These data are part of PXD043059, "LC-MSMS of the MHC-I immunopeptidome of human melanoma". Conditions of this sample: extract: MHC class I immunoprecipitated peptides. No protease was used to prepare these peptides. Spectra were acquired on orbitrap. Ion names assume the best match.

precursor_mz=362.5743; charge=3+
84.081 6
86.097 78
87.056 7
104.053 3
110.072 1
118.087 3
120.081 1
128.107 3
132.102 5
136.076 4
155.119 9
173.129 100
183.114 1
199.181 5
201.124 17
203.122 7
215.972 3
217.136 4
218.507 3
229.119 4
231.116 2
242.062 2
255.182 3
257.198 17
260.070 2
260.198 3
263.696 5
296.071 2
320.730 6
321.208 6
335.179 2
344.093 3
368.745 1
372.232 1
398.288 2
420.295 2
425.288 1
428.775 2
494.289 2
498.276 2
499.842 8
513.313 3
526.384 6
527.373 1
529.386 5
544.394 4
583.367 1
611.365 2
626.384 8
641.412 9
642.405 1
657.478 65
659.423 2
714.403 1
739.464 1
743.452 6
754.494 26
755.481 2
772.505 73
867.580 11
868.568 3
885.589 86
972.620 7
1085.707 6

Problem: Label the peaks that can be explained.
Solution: imm. K-NH3 (84.081) | imm. L/I (86.097) | y1 (132.102) | a2 (173.129) | b2-H2O (183.114) | b2 (201.124) | internal-ID (229.119) | y2 (260.198) | y5-NH3^2 (320.730) | internal-KRI (398.288) | y8^2 (499.842) | internal-IDKR (513.313) | internal-KRIK (526.384) | y4 (529.386) | y5 (657.478) | y6-H2O (754.494) | y6-NH3 (755.481) | y6 (772.505) | y7-H2O (867.580) | y7-NH3 (868.568) | y7 (885.589) | parent (1085.707)

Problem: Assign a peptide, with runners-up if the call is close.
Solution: SLIDKRIKL
How sure: near certain
Other possibilities: none